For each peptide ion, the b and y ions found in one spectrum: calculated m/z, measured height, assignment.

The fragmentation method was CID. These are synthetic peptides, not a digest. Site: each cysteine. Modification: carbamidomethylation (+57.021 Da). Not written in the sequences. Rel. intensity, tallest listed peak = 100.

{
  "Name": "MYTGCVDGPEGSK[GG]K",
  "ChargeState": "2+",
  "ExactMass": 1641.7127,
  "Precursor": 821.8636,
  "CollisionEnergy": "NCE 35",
  "peak_mz": [674.812, 931.448, 533.304, 1030.516, 759.400, 1247.568, 624.288, 756.343, 1348.616, 595.777, 1110.423, 1190.547, 712.279, 389.251, 396.159, 816.421, 1496.614, 476.283, 613.211, 662.347, 295.111, 748.811, 827.306, 884.328, 1167.445, 453.180, 515.762, 1254.477, 1511.679],
  "ab": [100, 77, 57, 31, 26, 25, 16, 14, 14, 13, 11, 11, 10, 9, 9, 9, 8, 7, 7, 6, 5, 3, 3, 3, 3, 2, 2, 2, 1],
  "assignment": ["y12^2", "y8", "y4", "y9", "y6", "y11", "y11^2", "y13^2", "y12", "y10^2", "b10", "y10", "b6", "y2", "b3", "y7", "b13", "y3", "b5", "y5", "b2", "b13^2", "b7", "b8", "b11", "b4", "y9^2", "b12", "y13"]
}

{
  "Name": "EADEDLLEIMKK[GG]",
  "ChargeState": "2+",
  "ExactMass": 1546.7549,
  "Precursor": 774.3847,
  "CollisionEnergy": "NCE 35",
  "peak_mz": [520.291, 762.418, 633.375, 875.502, 389.251, 1028.478, 261.156, 915.394, 988.586, 673.268, 674.345, 1159.519, 1103.613, 786.352, 560.183, 709.863, 1287.614, 616.831, 1232.656, 445.157, 644.310, 1347.682, 316.114, 438.255, 494.797],
  "ab": [100, 99, 97, 78, 51, 40, 33, 33, 31, 22, 22, 22, 19, 16, 11, 11, 10, 8, 7, 6, 4, 4, 2, 1, 1],
  "assignment": ["y3", "y5", "y4", "y6", "y2", "b9", "y1", "b8", "y7", "b6", "y10^2", "b10", "y8", "b7", "b5", "y11^2", "b11", "y9^2", "y9", "b4", "b11^2", "y10", "b3", "y6^2", "y7^2"]
}

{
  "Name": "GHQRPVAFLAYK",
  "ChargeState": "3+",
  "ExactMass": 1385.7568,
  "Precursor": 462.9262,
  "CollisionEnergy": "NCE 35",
  "peak_mz": [596.846, 539.301, 195.088, 503.783, 447.241, 620.833, 532.816, 310.176, 338.188, 454.766, 712.403, 373.706, 381.213, 641.366, 147.113, 240.127, 479.247, 494.297, 1077.595, 323.146, 746.406, 908.524, 288.654, 406.239, 893.474, 321.186],
  "ab": [100, 33, 30, 20, 18, 14, 12, 7, 7, 7, 7, 6, 6, 6, 5, 4, 4, 4, 4, 3, 3, 3, 2, 2, 2, 1],
  "assignment": ["y10^2", "b10^2", "b2", "b9^2", "b8^2", "b11^2", "y9^2", "y2", "b6^2", "y8^2", "y6", "b7^2", "y3", "y5", "y1", "b4^2", "b4", "y4", "b10", "b3", "b7", "y8", "b5^2", "y7^2", "b8", "y5^2"]
}